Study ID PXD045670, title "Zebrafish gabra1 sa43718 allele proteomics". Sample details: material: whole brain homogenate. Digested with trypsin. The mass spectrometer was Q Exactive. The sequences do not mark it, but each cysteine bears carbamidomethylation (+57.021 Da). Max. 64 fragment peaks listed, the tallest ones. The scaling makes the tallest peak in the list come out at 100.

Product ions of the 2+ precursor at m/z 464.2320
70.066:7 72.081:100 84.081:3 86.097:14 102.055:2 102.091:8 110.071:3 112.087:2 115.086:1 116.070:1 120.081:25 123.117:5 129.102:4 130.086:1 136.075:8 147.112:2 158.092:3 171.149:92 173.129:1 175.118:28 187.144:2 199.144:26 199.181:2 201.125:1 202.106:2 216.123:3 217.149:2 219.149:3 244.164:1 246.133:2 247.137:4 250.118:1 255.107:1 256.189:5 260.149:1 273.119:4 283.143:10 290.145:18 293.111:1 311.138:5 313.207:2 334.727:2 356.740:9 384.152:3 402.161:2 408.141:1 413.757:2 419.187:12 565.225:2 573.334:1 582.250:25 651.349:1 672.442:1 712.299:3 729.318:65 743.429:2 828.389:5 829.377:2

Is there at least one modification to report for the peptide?
Nope.

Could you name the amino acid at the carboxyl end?
Arginine (R)

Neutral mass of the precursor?
By the relation M = (m/z − 1.00728) × 2, M is 926.449 Da.

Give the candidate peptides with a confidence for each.
VVFYEDR (almost certain, 99%)

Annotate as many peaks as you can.
72.081 is imm V, 102.055 is imm E, 112.087 is imm R-NH3, 120.081 is imm F, 136.075 is imm Y, 158.092 is y1-NH3, 171.149 is a2, 175.118 is y1, 199.144 is b2, 273.119 is y2-NH3, 283.143 is int(FY-CO), 290.145 is y2, 293.111 is int(YE), 311.138 is int(FY), 402.161 is y3-NH3, 408.141 is int(YED), 419.187 is y3, 565.225 is y4-NH3, 582.250 is y4, 729.318 is y5, 828.389 is y6

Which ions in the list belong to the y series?
y1, y2, y3, y4, y5 and y6.